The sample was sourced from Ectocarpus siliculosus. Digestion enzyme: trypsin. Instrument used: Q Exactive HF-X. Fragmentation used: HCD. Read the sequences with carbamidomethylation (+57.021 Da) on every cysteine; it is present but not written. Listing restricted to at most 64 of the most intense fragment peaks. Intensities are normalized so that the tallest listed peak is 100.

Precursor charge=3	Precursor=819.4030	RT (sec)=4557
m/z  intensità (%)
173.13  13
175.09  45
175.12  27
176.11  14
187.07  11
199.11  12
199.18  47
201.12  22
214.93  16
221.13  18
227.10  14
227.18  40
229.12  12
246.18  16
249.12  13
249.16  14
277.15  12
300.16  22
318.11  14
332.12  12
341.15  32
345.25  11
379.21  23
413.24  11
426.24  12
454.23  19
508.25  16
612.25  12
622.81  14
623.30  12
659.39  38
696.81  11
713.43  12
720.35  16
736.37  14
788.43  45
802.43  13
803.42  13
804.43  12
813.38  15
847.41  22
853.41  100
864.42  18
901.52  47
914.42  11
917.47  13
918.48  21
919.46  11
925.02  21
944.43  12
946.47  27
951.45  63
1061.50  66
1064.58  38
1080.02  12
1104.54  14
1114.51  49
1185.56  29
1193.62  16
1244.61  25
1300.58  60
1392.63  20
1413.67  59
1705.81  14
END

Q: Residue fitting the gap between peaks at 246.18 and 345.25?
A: Gap 99.07: valine (V), residue mass 99.07.

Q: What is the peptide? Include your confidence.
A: {"FTAQRENVDW(+15.99)EYLEGAWVVK": "90%"}

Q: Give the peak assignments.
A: 173.13 (y3++), 221.13 (a2), 246.18 (y2), 249.12 (b2), 300.16 (int. LEG), 345.25 (y3), 659.39 (y6), 696.81 (b11++), 788.43 (y7), 847.41 (b7), 853.41 (y14-H2O++), 901.52 (y8), 918.48 (a8), 946.47 (b8), 1061.50 (b9), 1064.58 (y9), 1104.54 (y18++), 1193.62 (y10), 1392.63 (b11), 1705.81 (y14-H2O)

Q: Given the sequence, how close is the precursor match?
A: The theoretical m/z is 819.4009, which gives an error of +2.6 ppm.

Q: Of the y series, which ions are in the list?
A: y2, y3, y6, y7, y8, y9, y10 and y18.

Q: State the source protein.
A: Adhesin domain-containing protein (Esi_0024_0144, D8LJ91), residues 251 to 270.

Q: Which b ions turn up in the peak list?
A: b2, b7, b8, b9 and b11.